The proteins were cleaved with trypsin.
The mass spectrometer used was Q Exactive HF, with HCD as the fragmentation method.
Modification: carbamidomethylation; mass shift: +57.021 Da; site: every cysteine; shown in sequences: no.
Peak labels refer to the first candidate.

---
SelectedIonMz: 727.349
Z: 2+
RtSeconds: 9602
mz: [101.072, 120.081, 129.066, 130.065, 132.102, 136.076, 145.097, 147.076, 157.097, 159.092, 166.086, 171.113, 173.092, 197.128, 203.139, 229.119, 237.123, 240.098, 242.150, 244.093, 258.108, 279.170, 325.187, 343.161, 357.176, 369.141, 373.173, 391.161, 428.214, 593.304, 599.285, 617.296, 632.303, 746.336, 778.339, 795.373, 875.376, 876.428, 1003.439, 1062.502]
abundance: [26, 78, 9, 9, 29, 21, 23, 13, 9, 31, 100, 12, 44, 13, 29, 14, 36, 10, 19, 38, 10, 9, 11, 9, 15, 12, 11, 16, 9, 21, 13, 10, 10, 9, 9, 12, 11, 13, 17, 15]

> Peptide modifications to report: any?
No modification to report.

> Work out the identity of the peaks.
166.086 (y1 +F), 237.123 (y2 +A), 157.097 (b2 +VG), 373.173 (b4 +TD), 617.296 (b6 +ML), 746.336 (b7 +E), 875.376 (b8 +E), 1003.439 (b9 +Q), 599.285 (b6-H2O), 101.072 (immonium Q), 120.081 (immonium F)

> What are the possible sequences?
VGTDMLEEQITAF (prob. 0.99)

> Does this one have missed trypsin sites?
No missed cleavages.

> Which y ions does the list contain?
y1 and y2.